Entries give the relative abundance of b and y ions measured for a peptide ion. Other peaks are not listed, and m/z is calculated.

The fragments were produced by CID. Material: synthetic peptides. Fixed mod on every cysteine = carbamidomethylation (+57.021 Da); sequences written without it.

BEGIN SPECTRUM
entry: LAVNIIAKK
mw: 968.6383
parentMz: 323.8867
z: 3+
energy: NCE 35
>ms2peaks
(511.324,10.0) [b5] (459.329,5.0) [y4]
(428.784,84.0) [y8^2] (398.240,4.0) [b4]
(393.266,100.0) [y7^2] (346.245,18.0) [y3]
(343.732,4.0) [y6^2] (230.168,3.0) [y4^2]
(185.128,20.0) [b2] (147.113,2.0) [y1]
END SPECTRUM

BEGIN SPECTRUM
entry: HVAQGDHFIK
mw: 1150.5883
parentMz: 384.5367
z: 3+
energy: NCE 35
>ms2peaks
(745.338,4.7) [b7] (716.373,14.1) [y6]
(659.351,3.1) [y5] (608.279,15.6) [b6]
(544.324,7.8) [y4] (507.772,76.5) [y9^2]
(503.249,70.3) [b9^2] (493.252,7.8) [b5]
(458.238,57.8) [y8^2] (446.707,100.0) [b8^2]
(436.230,7.8) [b4] (422.719,6.2) [y7^2]
(407.265,10.9) [y3] (373.172,59.4) [b7^2]
(358.690,23.4) [y6^2] (330.179,6.2) [y5^2]
(308.172,4.7) [b3] (304.643,6.2) [b6^2]
(272.666,40.6) [y4^2] (260.197,6.2) [y2]
(237.135,34.4) [b2] (218.619,4.7) [b4^2]
(147.113,12.5) [y1] (130.602,12.5) [y2^2]
END SPECTRUM

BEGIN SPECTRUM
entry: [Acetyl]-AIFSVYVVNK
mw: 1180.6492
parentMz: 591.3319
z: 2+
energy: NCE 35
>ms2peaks
(1035.551,5.0) [b9] (955.525,37.0) [y8]
(921.508,49.0) [b8] (822.440,39.0) [b7]
(808.456,65.0) [y7] (723.371,49.0) [b6]
(721.424,32.0) [y6] (622.356,100.0) [y5]
(560.308,37.0) [b5] (534.808,24.0) [y9^2]
(478.266,35.0) [y8^2] (461.239,18.0) [b4]
(459.293,52.0) [y4] (404.732,2.0) [y7^2]
(374.207,31.0) [b3] (361.216,6.0) [y6^2]
(360.224,31.0) [y3] (261.156,28.0) [y2]
(227.139,18.0) [b2]
END SPECTRUM

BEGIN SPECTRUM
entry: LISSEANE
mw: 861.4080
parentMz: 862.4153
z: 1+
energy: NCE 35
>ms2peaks
(749.331,10.0) [y7] (715.362,69.0) [b7]
(636.247,69.0) [y6] (601.319,100.0) [b6]
(549.215,34.0) [y5] (530.282,42.0) [b5]
(462.183,7.0) [y4] (401.239,1.0) [b4]
(333.140,11.0) [y3] (314.207,5.0) [b3]
(262.103,4.0) [y2]
END SPECTRUM

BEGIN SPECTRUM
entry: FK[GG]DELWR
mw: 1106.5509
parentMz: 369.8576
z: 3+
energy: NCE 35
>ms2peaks
(747.367,2.0) [b5] (718.352,2.0) [y5]
(634.283,15.0) [b4] (603.325,2.0) [y4]
(505.241,3.0) [b3] (480.749,4.0) [y6^2]
(474.282,23.0) [y3] (467.227,4.0) [b6^2]
(390.214,5.0) [b2] (361.198,100.0) [y2]
(317.645,14.0) [b4^2] (302.166,1.0) [y4^2]
(253.124,5.0) [b3^2] (237.645,10.0) [y3^2]
(195.610,3.0) [b2^2] (181.103,6.0) [y2^2]
(175.119,5.0) [y1]
END SPECTRUM

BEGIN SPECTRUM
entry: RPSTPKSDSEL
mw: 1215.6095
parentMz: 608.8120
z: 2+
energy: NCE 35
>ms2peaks
(1060.516,13.8) [y10] (963.463,9.2) [y9]
(956.480,10.8) [b9] (876.431,3.1) [y8]
(869.448,49.2) [b8] (775.383,33.8) [y7]
(754.421,16.9) [b7] (678.330,3.1) [y6]
(667.389,81.5) [b6] (550.235,7.7) [y5]
(543.265,89.2) [b10^2] (539.294,7.7) [b5]
(530.761,3.1) [y10^2] (478.743,13.8) [b9^2]
(463.203,3.1) [y4] (442.241,100.0) [b4]
(435.227,50.8) [b8^2] (377.714,6.2) [b7^2]
(348.177,7.7) [y3] (341.193,7.7) [b3]
(334.198,1.5) [b6^2] (261.145,3.1) [y2]
(254.161,27.7) [b2]
END SPECTRUM